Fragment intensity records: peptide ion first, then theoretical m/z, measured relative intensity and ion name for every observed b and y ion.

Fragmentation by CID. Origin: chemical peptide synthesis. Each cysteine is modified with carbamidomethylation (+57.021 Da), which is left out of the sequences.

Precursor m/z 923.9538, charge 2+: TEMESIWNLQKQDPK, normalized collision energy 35
Masse 359.19, Int. 1 y3
Masse 362.14, Int. 1 b3
Masse 428.75, Int. 1 y7 2+
Masse 487.25, Int. 2 y4
Masse 491.18, Int. 1 b4
Masse 578.21, Int. 1 b5
Masse 615.35, Int. 5 y5
Masse 635.35, Int. 1 y10 2+
Masse 691.30, Int. 1 b6
Masse 743.39, Int. 4 y12 2+
Masse 743.40, Int. 4 y6
Masse 802.37, Int. 2 b13 2+
Masse 808.91, Int. 8 y13 2+
Masse 856.49, Int. 4 y7
Masse 873.43, Int. 1 y14 2+
Masse 877.38, Int. 3 b7
Masse 970.53, Int. 11 y8
Masse 991.42, Int. 1 b8
Masse 1104.50, Int. 3 b9
Masse 1156.61, Int. 17 y9
Masse 1232.56, Int. 1 b10
Masse 1269.69, Int. 2 y10
Masse 1356.73, Int. 3 y11
Masse 1360.66, Int. 2 b11
Masse 1485.77, Int. 1 y12
Masse 1488.72, Int. 3 b12
Masse 1603.74, Int. 100 b13
Masse 1616.81, Int. 1 y13
Masse 1700.79, Int. 1 b14

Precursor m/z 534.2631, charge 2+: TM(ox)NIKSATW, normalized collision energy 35
Masse 205.10, Int. 46 y1
Masse 249.09, Int. 30 b2
Masse 306.14, Int. 34 y2
Masse 346.18, Int. 1 b6 2+
Masse 353.20, Int. 1 y6 2+
Masse 363.13, Int. 11 b3
Masse 377.18, Int. 2 y3
Masse 381.69, Int. 1 b7 2+
Masse 410.22, Int. 1 y7 2+
Masse 432.22, Int. 5 b8 2+
Masse 464.21, Int. 7 y4
Masse 476.22, Int. 55 b4
Masse 483.74, Int. 10 y8 2+
Masse 592.31, Int. 55 y5
Masse 604.31, Int. 5 b5
Masse 691.34, Int. 4 b6
Masse 705.39, Int. 15 y6
Masse 762.38, Int. 34 b7
Masse 819.44, Int. 84 y7
Masse 863.43, Int. 100 b8
Masse 966.47, Int. 1 y8

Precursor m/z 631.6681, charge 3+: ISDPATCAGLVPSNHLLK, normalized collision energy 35
Masse 187.14, Int. 1 y3 2+
Masse 201.12, Int. 5 b2
Masse 260.20, Int. 1 y2
Masse 316.15, Int. 6 b3
Masse 356.21, Int. 1 y6 2+
Masse 373.28, Int. 1 y3
Masse 404.74, Int. 26 y7 2+
Masse 413.20, Int. 1 b4
Masse 454.27, Int. 5 y8 2+
Masse 484.24, Int. 2 b5
Masse 510.34, Int. 1 y4
Masse 510.81, Int. 1 y9 2+
Masse 539.32, Int. 2 y10 2+
Masse 574.84, Int. 2 y11 2+
Masse 585.29, Int. 2 b6
Masse 624.38, Int. 1 y5
Masse 654.86, Int. 1 y12 2+
Masse 705.38, Int. 4 y13 2+
Masse 711.41, Int. 2 y6
Masse 740.90, Int. 5 y14 2+
Masse 745.32, Int. 2 b7
Masse 760.86, Int. 2 b15 2+
Masse 789.43, Int. 100 y15 2+
Masse 808.47, Int. 52 y7
Masse 816.36, Int. 2 b8
Masse 817.40, Int. 3 b16 2+
Masse 846.94, Int. 90 y16 2+
Masse 873.38, Int. 10 b9
Masse 890.46, Int. 42 y17 2+
Masse 907.54, Int. 4 y8
Masse 986.46, Int. 23 b10
Masse 1020.62, Int. 1 y9
Masse 1077.64, Int. 1 y10
Masse 1085.53, Int. 8 b11
Masse 1148.68, Int. 1 y11
Masse 1269.61, Int. 1 b13
Masse 1308.71, Int. 1 y12
Masse 1409.76, Int. 1 y13

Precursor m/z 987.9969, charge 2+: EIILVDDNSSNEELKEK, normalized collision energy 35
Masse 276.16, Int. 1 y2
Masse 356.22, Int. 15 b3
Masse 404.25, Int. 9 y3
Masse 469.30, Int. 16 b4
Masse 517.33, Int. 15 y4
Masse 532.27, Int. 1 y9 2+
Masse 568.37, Int. 12 b5
Masse 589.29, Int. 3 y10 2+
Masse 646.38, Int. 15 y5
Masse 646.80, Int. 15 y11 2+
Masse 683.40, Int. 5 b6
Masse 704.32, Int. 12 y12 2+
Masse 753.85, Int. 18 y13 2+
Masse 775.42, Int. 6 y6
Masse 798.42, Int. 11 b7
Masse 810.39, Int. 64 y14 2+
Masse 850.42, Int. 2 b15 2+
Masse 866.93, Int. 48 y15 2+
Masse 889.46, Int. 10 y7
Masse 912.47, Int. 4 b8
Masse 914.94, Int. 6 b16 2+
Masse 923.48, Int. 13 y16 2+
Masse 976.49, Int. 13 y8
Masse 999.50, Int. 1 b9
Masse 1063.53, Int. 22 y9
Masse 1086.53, Int. 2 b10
Masse 1177.57, Int. 53 y10
Masse 1200.57, Int. 2 b11
Masse 1292.60, Int. 53 y11
Masse 1329.62, Int. 6 b12
Masse 1407.62, Int. 100 y12
Masse 1458.66, Int. 5 b13
Masse 1506.69, Int. 51 y13
Masse 1571.74, Int. 5 b14
Masse 1619.78, Int. 17 y14
Masse 1699.84, Int. 2 b15
Masse 1732.86, Int. 2 y15
Masse 1828.88, Int. 3 b16
Masse 1845.94, Int. 1 y16